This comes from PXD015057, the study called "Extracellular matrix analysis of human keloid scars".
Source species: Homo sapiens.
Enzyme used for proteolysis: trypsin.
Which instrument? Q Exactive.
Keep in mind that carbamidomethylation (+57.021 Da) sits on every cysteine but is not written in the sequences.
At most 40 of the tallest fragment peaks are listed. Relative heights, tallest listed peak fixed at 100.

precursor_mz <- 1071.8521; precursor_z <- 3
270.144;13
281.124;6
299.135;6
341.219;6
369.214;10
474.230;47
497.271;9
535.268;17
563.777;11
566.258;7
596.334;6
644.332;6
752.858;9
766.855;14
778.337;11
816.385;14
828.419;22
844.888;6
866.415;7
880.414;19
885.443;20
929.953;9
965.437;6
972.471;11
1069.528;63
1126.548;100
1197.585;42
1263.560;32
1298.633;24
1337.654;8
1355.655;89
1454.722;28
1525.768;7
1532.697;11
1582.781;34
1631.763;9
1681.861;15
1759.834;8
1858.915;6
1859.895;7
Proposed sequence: GPSGPP(ox)GPDGNKGEP(ox)GVVGAVGTAGPSGPSGLP(ox)GER
Estimated probability: 0.65
Lower-ranked matches: other (prob. 0.35)
Neutral mass: 3212.534 Da
Peak labels: 270.144 internal P(ox)GV, 281.124 b4-H2O+, 299.135 b4+, 369.214 internal P(ox)GVV, 474.230 y4+, 497.271 internal P(ox)GVVGA, 535.268 y11++, 563.777 y12++, 566.258 b7+, 644.332 y6+, 766.855 b17++, 778.337 b9+, 816.385 b18++, 828.419 y8+, 844.888 b19++, 880.414 b20++, 885.443 y9+, 929.953 b21++, 972.471 y10+, 1069.528 y11+, 1126.548 y12+, 1197.585 y13+, 1263.560 b14+, 1298.633 y14+, 1337.654 y15-H2O+, 1355.655 y15+, 1454.722 y16+, 1525.768 y17+, 1532.697 b17+, 1582.781 y18+, 1631.763 b18+, 1681.861 y19+, 1759.834 b20+